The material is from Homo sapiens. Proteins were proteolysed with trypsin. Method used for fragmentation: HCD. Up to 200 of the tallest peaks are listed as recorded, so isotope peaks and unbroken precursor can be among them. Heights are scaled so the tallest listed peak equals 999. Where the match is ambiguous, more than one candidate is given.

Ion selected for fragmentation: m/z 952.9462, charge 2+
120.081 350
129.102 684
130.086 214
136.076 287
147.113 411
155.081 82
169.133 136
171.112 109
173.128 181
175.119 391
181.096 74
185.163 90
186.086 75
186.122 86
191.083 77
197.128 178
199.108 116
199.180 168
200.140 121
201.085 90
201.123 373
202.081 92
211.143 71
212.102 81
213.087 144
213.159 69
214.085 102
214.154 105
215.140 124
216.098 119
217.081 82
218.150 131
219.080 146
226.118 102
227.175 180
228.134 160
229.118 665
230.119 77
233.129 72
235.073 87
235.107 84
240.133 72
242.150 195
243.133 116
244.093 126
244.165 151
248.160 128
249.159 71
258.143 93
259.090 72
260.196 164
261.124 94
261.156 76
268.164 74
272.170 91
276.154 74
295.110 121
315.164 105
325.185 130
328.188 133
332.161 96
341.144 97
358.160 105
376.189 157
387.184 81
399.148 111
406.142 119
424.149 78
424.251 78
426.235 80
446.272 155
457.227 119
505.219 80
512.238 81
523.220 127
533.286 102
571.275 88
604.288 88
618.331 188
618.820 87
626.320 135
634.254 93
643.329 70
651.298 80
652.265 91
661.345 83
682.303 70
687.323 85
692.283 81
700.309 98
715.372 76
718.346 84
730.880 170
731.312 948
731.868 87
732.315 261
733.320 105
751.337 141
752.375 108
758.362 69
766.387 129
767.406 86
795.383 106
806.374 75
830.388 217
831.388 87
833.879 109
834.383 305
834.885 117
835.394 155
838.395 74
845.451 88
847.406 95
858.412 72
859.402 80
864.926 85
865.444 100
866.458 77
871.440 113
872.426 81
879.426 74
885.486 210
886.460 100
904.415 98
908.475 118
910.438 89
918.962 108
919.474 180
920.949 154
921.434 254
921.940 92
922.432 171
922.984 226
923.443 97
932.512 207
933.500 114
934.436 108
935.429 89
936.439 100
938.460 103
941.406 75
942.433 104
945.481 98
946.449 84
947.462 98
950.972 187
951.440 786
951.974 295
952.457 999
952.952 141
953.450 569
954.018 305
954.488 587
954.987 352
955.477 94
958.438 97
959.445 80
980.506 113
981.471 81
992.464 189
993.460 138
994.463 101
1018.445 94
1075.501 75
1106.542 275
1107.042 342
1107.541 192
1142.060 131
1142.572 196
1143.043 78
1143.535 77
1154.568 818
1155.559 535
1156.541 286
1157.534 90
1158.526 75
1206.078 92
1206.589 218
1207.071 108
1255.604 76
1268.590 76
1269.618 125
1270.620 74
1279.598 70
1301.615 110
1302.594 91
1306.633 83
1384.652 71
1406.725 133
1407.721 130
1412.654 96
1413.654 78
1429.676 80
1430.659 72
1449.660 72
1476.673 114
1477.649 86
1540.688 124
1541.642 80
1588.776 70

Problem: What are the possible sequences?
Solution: VEVEFM[Oxidation]PVQVPNDEEK
Chance of being right: 0.90

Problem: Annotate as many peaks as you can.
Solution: 120.081 imm. F, 129.102 y1-H2O, 130.086 y1-NH3, 147.113 y1, 201.123 a2, 229.118 b2, 230.119 b2 13C, 258.143 y2-H2O, 276.154 y2, 325.185 internal PVQ, 328.188 b3, 358.160 internal EVE, 376.189 internal VEF, 387.184 y3-H2O, 457.227 b4, 523.220 internal VEFM[Oxidation], 604.288 b5, 651.298 y11^2+, 731.312 y6, 732.315 y6 13C, 733.320 y6 13C2, 751.337 b6, 830.388 y7, 831.388 y7 13C, 920.949 p-CH4SO^2+, 941.406 y8-NH3, 947.462 b8, 952.952 p^2+, 958.438 y8, 959.445 y8 13C, 1075.501 b9, 1154.568 y10, 1301.615 y11, 1430.659 y12-H2O

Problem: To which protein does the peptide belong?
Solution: Lysophosphatidylcholine acyltransferase 2 (LPCAT2, Q7L5N7), residues 281 to 296.